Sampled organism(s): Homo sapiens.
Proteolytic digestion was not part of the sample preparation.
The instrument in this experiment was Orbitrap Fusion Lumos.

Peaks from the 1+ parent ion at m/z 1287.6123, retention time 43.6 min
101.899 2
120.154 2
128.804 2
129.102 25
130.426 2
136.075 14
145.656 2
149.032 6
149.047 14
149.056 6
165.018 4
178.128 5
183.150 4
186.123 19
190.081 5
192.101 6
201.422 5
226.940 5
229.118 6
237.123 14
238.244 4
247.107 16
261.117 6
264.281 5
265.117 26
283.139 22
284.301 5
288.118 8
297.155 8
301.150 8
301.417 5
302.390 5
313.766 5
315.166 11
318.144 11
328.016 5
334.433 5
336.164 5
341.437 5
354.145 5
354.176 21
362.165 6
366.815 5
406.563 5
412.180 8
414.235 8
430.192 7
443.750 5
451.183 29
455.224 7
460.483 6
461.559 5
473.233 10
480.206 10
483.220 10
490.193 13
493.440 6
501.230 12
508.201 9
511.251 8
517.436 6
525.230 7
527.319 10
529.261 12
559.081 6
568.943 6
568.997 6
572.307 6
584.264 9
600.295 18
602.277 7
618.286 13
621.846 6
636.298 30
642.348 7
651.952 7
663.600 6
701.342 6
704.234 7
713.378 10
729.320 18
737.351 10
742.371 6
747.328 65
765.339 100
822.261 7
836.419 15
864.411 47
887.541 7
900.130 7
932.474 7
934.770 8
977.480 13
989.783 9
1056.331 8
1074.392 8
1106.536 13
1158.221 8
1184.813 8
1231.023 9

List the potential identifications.
YTADGKEVLEY
Estimated confidence: very strong, 99%

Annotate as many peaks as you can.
{"imm. Y": 136.08, "a2": 237.12, "b2": 265.12, "internal-TAD": 288.12, "internal-GKE-H2O": 297.16, "internal-DGK": 301.15, "internal-GKE": 315.17, "internal-GKEV": 414.24, "internal-DGKE": 430.19, "b4": 451.18, "a5": 480.21, "b5-H2O": 490.19, "b5": 508.20, "b6-H2O": 618.29, "b6": 636.30, "b7-H2O": 747.33, "b7": 765.34, "b8": 864.41, "b9": 977.48, "b10": 1106.54}

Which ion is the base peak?
The ion at m/z 765.339 is b7, corresponding to the first 7 residues (YTADGKE), charge 1+.